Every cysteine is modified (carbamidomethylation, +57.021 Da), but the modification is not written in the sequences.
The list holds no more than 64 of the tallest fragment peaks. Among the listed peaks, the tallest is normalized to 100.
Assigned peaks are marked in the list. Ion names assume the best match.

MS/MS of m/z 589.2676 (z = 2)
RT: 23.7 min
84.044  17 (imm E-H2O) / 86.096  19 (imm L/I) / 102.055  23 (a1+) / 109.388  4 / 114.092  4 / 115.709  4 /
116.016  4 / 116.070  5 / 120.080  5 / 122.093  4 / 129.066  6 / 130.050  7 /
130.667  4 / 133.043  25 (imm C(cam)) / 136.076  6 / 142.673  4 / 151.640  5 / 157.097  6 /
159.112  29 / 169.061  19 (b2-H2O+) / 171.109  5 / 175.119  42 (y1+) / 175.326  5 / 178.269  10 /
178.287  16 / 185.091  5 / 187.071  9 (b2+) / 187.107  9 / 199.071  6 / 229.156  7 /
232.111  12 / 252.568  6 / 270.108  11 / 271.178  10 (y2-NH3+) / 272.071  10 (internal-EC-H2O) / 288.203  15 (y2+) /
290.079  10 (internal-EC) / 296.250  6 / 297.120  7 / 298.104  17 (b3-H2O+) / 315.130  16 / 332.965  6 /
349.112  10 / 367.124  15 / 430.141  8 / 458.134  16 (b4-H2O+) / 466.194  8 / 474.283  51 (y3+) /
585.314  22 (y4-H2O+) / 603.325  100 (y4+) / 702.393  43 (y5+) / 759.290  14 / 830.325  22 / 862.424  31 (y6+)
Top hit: EGECVEWLR
Chance of being right: 99%
Runners-up: none
Mods: only the fixed ones
Molecular formula: C50H76N14O17S
Precursor error: -2.3 ppm
Explained intensity: 62%
Bonds covered: 7 of 8
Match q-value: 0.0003
From protein: HLA class I histocompatibility antigen, B alpha chain (HLA-B, P01889)
Protein's organism: Homo sapiens
Observed mass: 1176.521 Da
Residues whose order the peaks leave open: E1-G2

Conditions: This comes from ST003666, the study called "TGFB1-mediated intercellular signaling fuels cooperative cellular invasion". The sample was taken from Homo sapiens. Recorded for this sample: material: conditioned medium; strain: follower subpopulation. Enzyme used for proteolysis: trypsin. Instrument and fragmentation method: Thermo Orbitrap Fusion Lumos Tribrid, HCD.